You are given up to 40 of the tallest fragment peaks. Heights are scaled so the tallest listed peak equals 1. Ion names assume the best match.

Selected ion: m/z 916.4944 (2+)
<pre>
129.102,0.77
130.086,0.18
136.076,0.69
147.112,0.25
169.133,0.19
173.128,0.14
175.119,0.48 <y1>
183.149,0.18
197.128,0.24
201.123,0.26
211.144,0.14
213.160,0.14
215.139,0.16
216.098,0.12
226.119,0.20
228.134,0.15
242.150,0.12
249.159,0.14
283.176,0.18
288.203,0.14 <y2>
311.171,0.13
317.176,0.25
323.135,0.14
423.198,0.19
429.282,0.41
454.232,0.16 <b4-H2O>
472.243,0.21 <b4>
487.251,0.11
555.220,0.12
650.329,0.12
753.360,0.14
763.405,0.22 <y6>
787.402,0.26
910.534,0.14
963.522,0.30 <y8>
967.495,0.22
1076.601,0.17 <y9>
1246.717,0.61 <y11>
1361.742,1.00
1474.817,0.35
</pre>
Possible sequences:
- DDKLNGIISLFQAEIR (fairly confident)
Modified residues: none
Molecular formula: C81H134N22O26
Calculated monoisotopic mass: 1830.9840 Da
Matched intensity: 23%
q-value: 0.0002

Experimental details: Organism of origin: Schistosoma mansoni. The sample: material: male head; time: adult, 45 days after mouse infection; sex: male. Proteins were digested with trypsin.